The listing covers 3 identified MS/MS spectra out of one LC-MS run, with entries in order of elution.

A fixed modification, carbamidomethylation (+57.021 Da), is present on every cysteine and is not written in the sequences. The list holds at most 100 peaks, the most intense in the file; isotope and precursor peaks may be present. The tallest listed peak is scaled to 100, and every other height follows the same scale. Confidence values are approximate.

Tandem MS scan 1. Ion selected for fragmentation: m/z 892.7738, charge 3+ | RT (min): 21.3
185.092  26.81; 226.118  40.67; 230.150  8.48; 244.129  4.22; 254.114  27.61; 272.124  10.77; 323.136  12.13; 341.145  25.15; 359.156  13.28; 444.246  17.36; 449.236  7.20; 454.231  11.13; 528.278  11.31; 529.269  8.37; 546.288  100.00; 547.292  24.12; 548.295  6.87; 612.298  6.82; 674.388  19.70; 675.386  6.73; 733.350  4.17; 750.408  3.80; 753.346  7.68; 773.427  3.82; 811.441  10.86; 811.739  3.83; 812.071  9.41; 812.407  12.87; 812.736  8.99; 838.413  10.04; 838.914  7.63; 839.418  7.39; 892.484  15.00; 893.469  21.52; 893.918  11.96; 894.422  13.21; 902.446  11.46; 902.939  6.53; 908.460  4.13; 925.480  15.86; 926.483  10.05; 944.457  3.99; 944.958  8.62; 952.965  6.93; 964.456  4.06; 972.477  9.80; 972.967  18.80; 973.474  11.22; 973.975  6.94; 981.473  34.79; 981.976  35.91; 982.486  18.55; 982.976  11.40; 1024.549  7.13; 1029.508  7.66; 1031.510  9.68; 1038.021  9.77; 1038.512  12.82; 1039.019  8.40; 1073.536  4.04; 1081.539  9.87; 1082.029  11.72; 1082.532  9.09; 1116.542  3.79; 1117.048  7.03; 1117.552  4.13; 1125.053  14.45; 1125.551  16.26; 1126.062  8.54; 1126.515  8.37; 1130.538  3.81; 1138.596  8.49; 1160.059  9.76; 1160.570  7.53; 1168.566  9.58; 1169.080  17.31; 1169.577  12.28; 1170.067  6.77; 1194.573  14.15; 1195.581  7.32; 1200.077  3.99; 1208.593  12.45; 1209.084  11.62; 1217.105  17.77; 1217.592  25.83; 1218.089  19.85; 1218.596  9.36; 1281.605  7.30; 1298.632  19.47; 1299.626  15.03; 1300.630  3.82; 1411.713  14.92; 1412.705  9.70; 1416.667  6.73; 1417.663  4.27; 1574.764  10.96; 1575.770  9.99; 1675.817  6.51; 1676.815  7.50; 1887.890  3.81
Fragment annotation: 449.236 (y4), 546.288 (y5), 674.388 (y6), 811.441 (y7), 925.480 (y8), 1024.549 (y9), 1138.596 (y10), 1298.632 (y11), 1411.713 (y12), 1574.764 (y13), 1675.817 (y14), 838.413 (y14++), 902.446 (y15++), 952.965 (y16++), 981.473 (y17++), 1038.021 (y18++), 1081.539 (y19++), 1125.053 (y20++), 1168.566 (y21++), 1217.105 (y22++), 244.129 (b2), 230.150 (y2-H2O), 528.278 (y5-H2O), 908.460 (y8-NH3), 1281.605 (y11-NH3), 1887.890 (y16-NH3), 944.457 (y16-NH3++), 972.477 (y17-H2O++), 972.967 (y17-NH3++), 1029.508 (y18-NH3++), 1116.542 (y20-NH3++), 1160.059 (y21-NH3++), 1208.593 (y22-NH3++), 226.118 (b2-H2O), 185.092 (int PS), 254.114 (int PSS-H2O), 272.124 (int PSS), 359.156 (int PSSS), 547.292 (y5 iso1), 548.295 (y5 iso2), 675.386 (y6 iso1), 838.914 (y14++ iso1), 839.418 (y14++ iso2), 926.483 (y8 iso1), 944.958 (y16-NH3++ iso1), 973.474 (y17-NH3++ iso1), 973.975 (y17-NH3++ iso2), 981.976 (y17++ iso1), 982.486 (y17++ iso2), 1117.048 (y20-NH3++ iso1), 1117.552 (y20-NH3++ iso2), 1125.551 (y20++ iso1), 1126.062 (y20++ iso2), 1160.570 (y21-NH3++ iso1), 1209.084 (y22-NH3++ iso1), 1299.626 (y11 iso1), 1300.630 (y11 iso2), 1412.705 (y12 iso1), 1575.770 (y13 iso1), 1676.815 (y14 iso1)
Interpretation: (+43.01)-TVPSSSLGTQTYICNVNHKPSNTK
Chance of being right: 99%
Other possibilities: none
Mods: carbamylation on the N-terminus
Mass error: +0.8 ppm
Order not fixed by the main ion series: T1-V2, S21-K24

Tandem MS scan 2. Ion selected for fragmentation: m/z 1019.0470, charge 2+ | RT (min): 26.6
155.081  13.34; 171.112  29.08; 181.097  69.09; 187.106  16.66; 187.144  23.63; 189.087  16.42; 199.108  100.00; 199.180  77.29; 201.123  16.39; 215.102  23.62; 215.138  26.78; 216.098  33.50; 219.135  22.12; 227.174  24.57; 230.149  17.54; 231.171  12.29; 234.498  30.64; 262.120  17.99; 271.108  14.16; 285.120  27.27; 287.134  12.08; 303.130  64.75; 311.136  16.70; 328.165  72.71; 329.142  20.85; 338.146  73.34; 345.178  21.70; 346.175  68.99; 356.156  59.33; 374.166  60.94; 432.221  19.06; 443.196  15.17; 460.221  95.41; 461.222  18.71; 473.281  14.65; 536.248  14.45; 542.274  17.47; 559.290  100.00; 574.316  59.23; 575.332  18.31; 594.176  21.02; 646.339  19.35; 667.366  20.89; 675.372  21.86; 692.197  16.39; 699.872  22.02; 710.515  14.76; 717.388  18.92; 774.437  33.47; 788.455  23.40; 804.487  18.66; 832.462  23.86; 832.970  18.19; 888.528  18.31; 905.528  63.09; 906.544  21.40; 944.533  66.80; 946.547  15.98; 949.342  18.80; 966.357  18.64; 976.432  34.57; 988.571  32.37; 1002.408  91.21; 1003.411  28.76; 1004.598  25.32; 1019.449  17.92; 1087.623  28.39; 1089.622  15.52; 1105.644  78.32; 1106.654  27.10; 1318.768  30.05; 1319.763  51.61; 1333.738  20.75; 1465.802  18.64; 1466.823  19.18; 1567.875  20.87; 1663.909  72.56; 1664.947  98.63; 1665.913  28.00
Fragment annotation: 231.171 (y2), 575.332 (y5), 804.487 (y7), 905.528 (y8), 1004.598 (y9), 1105.644 (y10), 1318.768 (y12), 1465.802 (y13), 1663.909 (y15), 832.462 (y15++), 189.087 (b2), 303.130 (b4), 374.166 (b5), 1087.623 (y10-H2O), 285.120 (b4-H2O), 356.156 (b5-H2O), 216.098 (int TGG), 287.134 (int TGGA), 328.165 (int PTF-H2O), 345.178 (int KTD), 346.175 (int PTF), 460.221 (int PTFN), 559.290 (int PTFNV), 461.222 (int PTFN iso1), 832.970 (y15++ iso1), 1106.654 (y10 iso1)
Interpretation: STGGAPTFNVTVTKTDKTLV
Chance of being right: 99%
Other possibilities: none
Mods: none
Mass error: +0.2 ppm
Order not fixed by the main ion series: S1-T2, P6-T7, N9-V10, K14-T15, D16-T18, L19-V20

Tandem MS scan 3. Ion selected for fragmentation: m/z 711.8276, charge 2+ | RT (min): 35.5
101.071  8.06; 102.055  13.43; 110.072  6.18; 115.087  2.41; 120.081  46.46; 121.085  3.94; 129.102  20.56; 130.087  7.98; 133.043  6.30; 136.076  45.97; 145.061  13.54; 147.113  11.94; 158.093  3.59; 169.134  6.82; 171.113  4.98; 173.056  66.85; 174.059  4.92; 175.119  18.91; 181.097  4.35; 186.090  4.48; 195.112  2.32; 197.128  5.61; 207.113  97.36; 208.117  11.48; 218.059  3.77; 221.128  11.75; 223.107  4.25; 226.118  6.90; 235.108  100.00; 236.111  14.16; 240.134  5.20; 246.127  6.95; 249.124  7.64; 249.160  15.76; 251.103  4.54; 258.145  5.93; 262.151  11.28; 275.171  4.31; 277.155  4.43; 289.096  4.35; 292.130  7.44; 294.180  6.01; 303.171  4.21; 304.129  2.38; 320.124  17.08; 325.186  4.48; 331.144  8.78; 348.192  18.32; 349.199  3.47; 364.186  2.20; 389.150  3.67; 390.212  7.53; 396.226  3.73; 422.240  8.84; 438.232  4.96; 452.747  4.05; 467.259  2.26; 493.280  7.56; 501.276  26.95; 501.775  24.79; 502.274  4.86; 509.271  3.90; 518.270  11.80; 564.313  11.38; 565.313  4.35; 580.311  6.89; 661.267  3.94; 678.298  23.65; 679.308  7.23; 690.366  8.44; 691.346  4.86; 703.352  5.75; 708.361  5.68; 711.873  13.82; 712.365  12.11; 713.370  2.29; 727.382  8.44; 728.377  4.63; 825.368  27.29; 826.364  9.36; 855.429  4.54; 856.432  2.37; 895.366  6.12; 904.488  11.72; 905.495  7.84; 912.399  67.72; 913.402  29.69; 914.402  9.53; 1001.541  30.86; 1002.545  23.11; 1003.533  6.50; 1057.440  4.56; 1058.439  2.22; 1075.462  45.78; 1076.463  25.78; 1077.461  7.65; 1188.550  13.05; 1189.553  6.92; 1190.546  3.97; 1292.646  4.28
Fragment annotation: 175.119 (y1), 262.151 (y2), 390.212 (y3), 518.270 (y4), 678.298 (y5), 825.368 (y6), 912.399 (y7), 1075.462 (y8), 1188.550 (y9), 235.108 (b2), 348.192 (b3), 158.093 (y1-NH3), 661.267 (y5-NH3), 331.144 (y5-NH3++), 895.366 (y7-NH3), 207.113 (a2), 223.107 (int YS-CO), 249.160 (int LY-CO), 251.103 (int YS), 277.155 (int LY), 289.096 (int CQ), 364.186 (int LYS), 101.071 (imm. Q), 120.081 (imm. F), 133.043 (imm. C(cam)), 136.076 (imm. Y), 121.085 (imm. F iso1), 208.117 (a2 iso1), 236.111 (b2 iso1), 349.199 (b3 iso1), 679.308 (y5 iso1), 913.402 (y7 iso1), 914.402 (y7 iso2), 1076.463 (y8 iso1), 1077.461 (y8 iso2), 1189.553 (y9 iso1)
Interpretation: SFLYSFCQQSR
Chance of being right: 99%
Other possibilities: none
Mods: only the fixed ones
Mass error: +0.6 ppm
Order not fixed by the main ion series: S1-F2

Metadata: The sample under study is from Homo sapiens. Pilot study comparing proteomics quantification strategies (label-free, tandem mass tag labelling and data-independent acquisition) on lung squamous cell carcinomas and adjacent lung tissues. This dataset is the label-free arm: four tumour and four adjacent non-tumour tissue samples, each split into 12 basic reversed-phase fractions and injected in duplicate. Sample conditions: material: lung tissue; clinical group: lung squamous cell carcinoma tumor; method: label-free LC-MS/MS, Q Exactive, basic reversed-phase fractionation; fraction: bRPLC fraction 09. Fragmentation method: HCD.